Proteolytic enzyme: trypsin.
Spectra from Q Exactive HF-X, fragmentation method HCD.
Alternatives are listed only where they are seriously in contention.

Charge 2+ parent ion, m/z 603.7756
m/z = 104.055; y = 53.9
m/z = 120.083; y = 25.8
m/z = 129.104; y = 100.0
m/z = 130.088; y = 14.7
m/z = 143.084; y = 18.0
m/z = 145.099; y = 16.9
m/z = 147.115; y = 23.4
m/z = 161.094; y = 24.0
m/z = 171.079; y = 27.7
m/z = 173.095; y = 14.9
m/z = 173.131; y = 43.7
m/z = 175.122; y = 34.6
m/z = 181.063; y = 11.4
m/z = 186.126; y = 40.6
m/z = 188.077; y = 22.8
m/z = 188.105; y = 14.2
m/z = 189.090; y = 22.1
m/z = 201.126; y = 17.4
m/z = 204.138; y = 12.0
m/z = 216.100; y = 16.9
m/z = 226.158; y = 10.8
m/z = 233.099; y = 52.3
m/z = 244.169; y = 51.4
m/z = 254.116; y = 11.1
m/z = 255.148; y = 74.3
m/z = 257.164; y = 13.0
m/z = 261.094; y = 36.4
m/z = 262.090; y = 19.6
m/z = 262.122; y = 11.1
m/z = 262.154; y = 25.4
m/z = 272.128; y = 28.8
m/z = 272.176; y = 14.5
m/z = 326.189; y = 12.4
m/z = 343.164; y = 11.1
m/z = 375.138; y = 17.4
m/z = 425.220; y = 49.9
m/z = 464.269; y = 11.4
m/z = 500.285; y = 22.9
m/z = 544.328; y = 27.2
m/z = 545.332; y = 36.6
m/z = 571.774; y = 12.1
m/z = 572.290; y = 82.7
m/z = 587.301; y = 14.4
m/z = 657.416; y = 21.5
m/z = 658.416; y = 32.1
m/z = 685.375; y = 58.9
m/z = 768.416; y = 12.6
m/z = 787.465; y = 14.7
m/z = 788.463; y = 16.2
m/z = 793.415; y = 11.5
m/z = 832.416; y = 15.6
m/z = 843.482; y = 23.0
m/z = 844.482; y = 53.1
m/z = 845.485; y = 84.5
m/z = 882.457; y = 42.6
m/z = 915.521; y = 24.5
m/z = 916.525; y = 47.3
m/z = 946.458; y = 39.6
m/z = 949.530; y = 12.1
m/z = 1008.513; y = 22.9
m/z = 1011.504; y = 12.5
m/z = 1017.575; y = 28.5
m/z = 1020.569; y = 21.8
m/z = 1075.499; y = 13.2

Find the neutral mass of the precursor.
Mass (neutral) 1205.537 Da, computed as (m/z − 1.00728) × 2.

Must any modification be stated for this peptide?
Yes. Present: oxidation on M4.

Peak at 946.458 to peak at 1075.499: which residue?
With a residue mass of 129.043, glutamate (E) matches the gap of 129.041.

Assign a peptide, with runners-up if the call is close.
MENM[Oxidation]LFYSR, 99%

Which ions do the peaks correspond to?
104.055 [imm M]; 120.083 [imm F]; 175.122 [y1+]; 233.099 [a2+]; 261.094 [b2+]; 262.154 [y2+]; 375.138 [b3+]; 425.220 [y3+]; 571.774 [parent-CH4SO++]; 572.290 [y4+]; 685.375 [y5+]; 768.416 [y6-CH4SO+]; 832.416 [y6+]; 882.457 [y7-CH4SO+]; 946.458 [y7+]; 1011.504 [y8-CH4SO+]; 1075.499 [y8+]

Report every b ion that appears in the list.
b2 and b3.

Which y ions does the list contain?
y1, y2, y3, y4, y5, y6, y7 and y8.

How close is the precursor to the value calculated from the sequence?
The mass error is +13.0 ppm, as the calculated m/z is 603.7677.